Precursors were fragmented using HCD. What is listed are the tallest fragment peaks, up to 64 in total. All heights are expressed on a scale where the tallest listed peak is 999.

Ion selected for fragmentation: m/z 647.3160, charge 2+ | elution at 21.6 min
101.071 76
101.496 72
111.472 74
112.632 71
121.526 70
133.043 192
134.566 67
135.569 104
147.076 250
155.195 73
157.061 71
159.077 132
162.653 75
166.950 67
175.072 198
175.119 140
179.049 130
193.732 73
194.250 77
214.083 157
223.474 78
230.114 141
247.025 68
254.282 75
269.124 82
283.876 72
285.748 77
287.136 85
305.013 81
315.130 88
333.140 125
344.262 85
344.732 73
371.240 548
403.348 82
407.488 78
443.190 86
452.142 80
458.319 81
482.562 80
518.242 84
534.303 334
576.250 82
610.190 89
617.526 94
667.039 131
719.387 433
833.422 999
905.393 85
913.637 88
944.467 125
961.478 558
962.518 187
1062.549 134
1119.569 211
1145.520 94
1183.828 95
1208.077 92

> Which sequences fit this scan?
SSGTQNANYPVR
Conf.: 0.90

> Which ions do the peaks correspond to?
101.07 -> immonium Q, 147.08 -> a2, 157.06 -> b2-H2O, 159.08 -> internal GT, 175.07 -> b2, 175.12 -> y1, 214.08 -> b3-H2O, 230.11 -> internal TQ, 269.12 -> internal GTQ-H2O, 287.14 -> internal GTQ, 315.13 -> b4-H2O, 333.14 -> b4, 371.24 -> y3, 443.19 -> b5-H2O, 534.30 -> y4, 719.39 -> y6, 833.42 -> y7, 944.47 -> y8-NH3, 961.48 -> y8, 1062.55 -> y9, 1119.57 -> y10

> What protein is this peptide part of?
Unconventional myosin-Ie (MYO1E, Q12965), residues 942 to 953.

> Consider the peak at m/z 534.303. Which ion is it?
For m/z 534.303, the assignment is y4: the last 4 residues (YPVR), charge 1+.

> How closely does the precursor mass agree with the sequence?
The calculated m/z is 647.3127, so the error is +5.0 ppm.